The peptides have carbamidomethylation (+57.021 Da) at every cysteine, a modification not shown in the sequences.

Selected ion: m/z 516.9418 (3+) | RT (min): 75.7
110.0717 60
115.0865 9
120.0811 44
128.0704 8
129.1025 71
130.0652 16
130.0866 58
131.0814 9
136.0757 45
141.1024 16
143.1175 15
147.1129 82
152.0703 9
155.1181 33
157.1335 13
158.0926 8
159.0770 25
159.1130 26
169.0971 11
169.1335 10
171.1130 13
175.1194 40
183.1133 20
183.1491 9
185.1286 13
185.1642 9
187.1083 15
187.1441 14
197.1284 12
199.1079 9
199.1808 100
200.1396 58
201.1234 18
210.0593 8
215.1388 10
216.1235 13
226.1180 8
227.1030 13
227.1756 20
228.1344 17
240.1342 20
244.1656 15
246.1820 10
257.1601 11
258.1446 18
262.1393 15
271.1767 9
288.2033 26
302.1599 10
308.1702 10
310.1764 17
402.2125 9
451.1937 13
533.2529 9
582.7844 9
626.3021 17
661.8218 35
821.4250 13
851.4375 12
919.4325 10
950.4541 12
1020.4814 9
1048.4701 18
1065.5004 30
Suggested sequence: LIASVDEFRNEQK
P(correct): 0.99
PTMs: none | Explained intensity: 40% | Bond coverage: 6 of 12 | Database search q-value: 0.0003 | Protein: N-acyl-aliphatic-L-amino acid amidohydrolase (C06A6.4, Q5WRS4) | Taxon: Caenorhabditis elegans | Precursor neutral mass: 1547.804 Da
Assigned peaks: [(120.0811, "imm F"), (129.1025, "y1-H2O+"), (130.0866, "y1-NH3+"), (147.1129, "y1+"), (199.1808, "a2+"), (227.1756, "b2+"), (257.1601, "y2-H2O+"), (258.1446, "y2-NH3+"), (402.2125, "y6-H2O++"), (533.2529, "y8++"), (582.7844, "y9++"), (626.3021, "y10++"), (661.8218, "y11++"), (821.4250, "y6+"), (1048.4701, "y8-NH3+"), (1065.5004, "y8+")]

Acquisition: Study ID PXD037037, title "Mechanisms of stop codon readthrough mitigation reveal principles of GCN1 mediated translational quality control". Species listed for the study: Caenorhabditis elegans and Homo sapiens. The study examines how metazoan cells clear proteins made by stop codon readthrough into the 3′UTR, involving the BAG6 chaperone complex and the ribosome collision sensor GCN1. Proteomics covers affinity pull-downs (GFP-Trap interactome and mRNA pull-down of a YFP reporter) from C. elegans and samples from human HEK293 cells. The digestion used trypsin. Measured on Q Exactive HF (HCD).